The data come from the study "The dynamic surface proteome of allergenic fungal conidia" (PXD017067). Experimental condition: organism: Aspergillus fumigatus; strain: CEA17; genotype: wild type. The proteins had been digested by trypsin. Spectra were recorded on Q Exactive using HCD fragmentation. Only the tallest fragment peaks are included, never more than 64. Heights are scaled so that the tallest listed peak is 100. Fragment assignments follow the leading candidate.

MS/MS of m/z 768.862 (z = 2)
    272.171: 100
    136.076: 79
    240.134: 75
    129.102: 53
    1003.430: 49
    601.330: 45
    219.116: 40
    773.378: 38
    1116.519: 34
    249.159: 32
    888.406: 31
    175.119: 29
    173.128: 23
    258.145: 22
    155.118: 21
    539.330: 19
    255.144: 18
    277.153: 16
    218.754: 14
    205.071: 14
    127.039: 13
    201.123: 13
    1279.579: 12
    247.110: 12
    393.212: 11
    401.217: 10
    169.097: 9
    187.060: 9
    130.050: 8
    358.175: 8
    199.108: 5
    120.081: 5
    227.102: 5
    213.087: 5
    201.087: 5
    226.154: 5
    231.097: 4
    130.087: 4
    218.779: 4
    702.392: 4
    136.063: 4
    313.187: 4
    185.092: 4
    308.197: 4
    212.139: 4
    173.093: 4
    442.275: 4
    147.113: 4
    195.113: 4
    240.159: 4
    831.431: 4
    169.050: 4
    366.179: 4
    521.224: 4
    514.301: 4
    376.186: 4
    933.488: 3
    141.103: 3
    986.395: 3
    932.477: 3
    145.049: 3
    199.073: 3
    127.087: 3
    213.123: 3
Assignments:
175.119  y1 +R
272.171  y2 +P
401.217  y3 +E
514.301  y4 +I
601.330  y5 +S
773.378  y7 +GD
888.406  y8 +D
1003.430  y9 +D
1116.519  y10 +L
1279.579  y11 +Y
258.145  b3 +GSL
255.144  y2-17
240.134  b3-18
173.128  internal-SL-28
199.108  internal-EP-28
201.123  internal-SL
227.102  internal-EP
249.159  internal-LY-28
277.153  internal-LY
136.076  imm(Y)
Leading candidate: GSLYLDDGDSIEPR (very high)
Intensity explained: 65% | Termini: one end was not made by the enzyme